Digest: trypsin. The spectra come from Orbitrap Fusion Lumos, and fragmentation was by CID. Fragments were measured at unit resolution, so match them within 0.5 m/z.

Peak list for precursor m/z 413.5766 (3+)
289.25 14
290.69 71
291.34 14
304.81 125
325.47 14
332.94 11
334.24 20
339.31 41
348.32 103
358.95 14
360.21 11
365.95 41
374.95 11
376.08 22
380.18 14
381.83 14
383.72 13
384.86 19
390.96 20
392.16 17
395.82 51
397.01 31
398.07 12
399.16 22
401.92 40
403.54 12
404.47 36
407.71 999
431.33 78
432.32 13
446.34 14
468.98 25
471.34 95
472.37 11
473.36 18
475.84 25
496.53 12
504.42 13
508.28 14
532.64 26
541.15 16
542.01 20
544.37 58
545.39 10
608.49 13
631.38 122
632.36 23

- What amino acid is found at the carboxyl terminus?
  R, that is, arginine.

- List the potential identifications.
    (+229.16)-ALGHSIQQR (prob. 0.98)

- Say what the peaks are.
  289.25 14 unassigned
290.69 71 unassigned
291.34 14 unassigned
304.81 125 b4 2+
325.47 14 unassigned
332.94 11 unassigned
334.24 20 unassigned
339.31 41 unassigned
348.32 103 b5 2+
358.95 14 unassigned
360.21 11 unassigned
365.95 41 unassigned
374.95 11 unassigned
376.08 22 unassigned
380.18 14 unassigned
381.83 14 unassigned
383.72 13 unassigned
384.86 19 unassigned
390.96 20 unassigned
392.16 17 unassigned
395.82 51 unassigned
397.01 31 unassigned
398.07 12 unassigned
399.16 22 unassigned
401.92 40 unassigned
403.54 12 unassigned
404.47 36 unassigned
407.71 999 parent-H2O 3+
431.33 78 y3
432.32 13 y3 iso1
446.34 14 unassigned
468.98 25 b7 2+
471.34 95 b3
472.37 11 b3 iso1
473.36 18 unassigned
475.84 25 unassigned
496.53 12 unassigned
504.42 13 unassigned
508.28 14 unassigned
532.64 26 unassigned
541.15 16 unassigned
542.01 20 unassigned
544.37 58 y4
545.39 10 y4 iso1
608.49 13 unassigned
631.38 122 y5
632.36 23 y5 iso1

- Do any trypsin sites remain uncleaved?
  No.

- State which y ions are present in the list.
  y3, y4 and y5.